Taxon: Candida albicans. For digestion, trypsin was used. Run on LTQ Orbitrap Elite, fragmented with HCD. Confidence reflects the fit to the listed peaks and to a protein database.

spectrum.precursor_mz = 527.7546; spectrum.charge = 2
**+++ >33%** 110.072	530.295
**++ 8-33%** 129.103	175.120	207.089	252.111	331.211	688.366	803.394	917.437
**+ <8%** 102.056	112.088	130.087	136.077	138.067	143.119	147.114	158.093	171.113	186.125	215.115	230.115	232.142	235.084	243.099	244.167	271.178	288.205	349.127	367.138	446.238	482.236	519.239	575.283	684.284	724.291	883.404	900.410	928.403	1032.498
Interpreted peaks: y1+ +R = 175.120, y2+ +G = 232.142, y3+ +V = 331.211, y4+ +D = 446.238, y5+ +E = 575.283, y6+ +L = 688.366, y7+ +D = 803.394, y8+ +N = 917.437, b2+ +HN = 252.111, b3+ +D = 367.138, b6+ +LED = 724.291, y1-NH3+ = 158.093, y2-NH3+ = 215.115, y8-NH3+ = 900.410, b2-NH3+ = 235.084, b3-H2O+ = 349.127, precursor-NH3++ = 519.239, imm(E) = 102.056, imm(H) = 110.072, imm(R-NH3) = 112.088
Assignment: HNDLEDVGR, almost certain
Mods: none
Formula: C42H67N15O17
Calculated monoisotopic mass: 1053.4839 Da
Precursor mass error: +10.1 ppm
Protein: Alanine--tRNA ligase (ALA1, Q5A8K2)
Species: Candida albicans
Residues whose order the peaks leave open: none